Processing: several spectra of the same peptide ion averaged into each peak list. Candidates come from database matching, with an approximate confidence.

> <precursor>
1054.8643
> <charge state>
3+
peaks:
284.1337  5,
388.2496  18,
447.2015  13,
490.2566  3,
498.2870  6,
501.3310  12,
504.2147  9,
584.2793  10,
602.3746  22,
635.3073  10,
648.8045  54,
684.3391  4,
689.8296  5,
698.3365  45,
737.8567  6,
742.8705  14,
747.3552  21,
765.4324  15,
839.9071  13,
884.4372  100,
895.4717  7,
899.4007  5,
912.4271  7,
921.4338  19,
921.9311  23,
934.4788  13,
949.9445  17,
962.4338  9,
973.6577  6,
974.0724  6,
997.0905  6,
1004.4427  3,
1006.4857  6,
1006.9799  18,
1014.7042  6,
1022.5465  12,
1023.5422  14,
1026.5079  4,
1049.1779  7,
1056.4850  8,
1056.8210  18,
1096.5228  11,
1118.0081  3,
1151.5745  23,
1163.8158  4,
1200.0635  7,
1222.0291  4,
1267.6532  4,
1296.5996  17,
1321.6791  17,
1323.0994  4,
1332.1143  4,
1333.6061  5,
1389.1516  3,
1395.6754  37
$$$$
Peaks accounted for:
388.2496,y3
501.3310,y4
602.3746,y5
765.4324,y6
1022.5465,y8
1151.5745,y9
1321.6791,y11
742.8705,y12^2
884.4372,y14^2
490.2566,b5
1096.5228,b11
584.2793,b12^2
1296.5996,b13
648.8045,b13^2
1395.6754,b14
698.3365,b14^2
839.9071,b16^2
921.4338,b17^2
949.9445,b18^2
1006.4857,b19^2
737.8567,b15-18^2
912.4271,b17-18^2
1323.0994,b24-17^2
1049.1779,p-17^3
284.1337,internal PW
447.2015,internal PWY
504.2147,internal PWYG
921.9311,b17^2+i
1023.5422,y8+i
Candidate sequences:
1) AATVFSHPDVAAEVPWYGIEQEYTLLQK - 99%
Mods: none | Formula: C147H216N34O44 | Backbone bonds with an ion: 14 of 27 | Protein match: Glutamine synthetase root isozyme 5 (GS1-5, P38563) | Organism: Zea mays

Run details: The biological material was derived from Zea mays. Ion dissociation was performed by CID.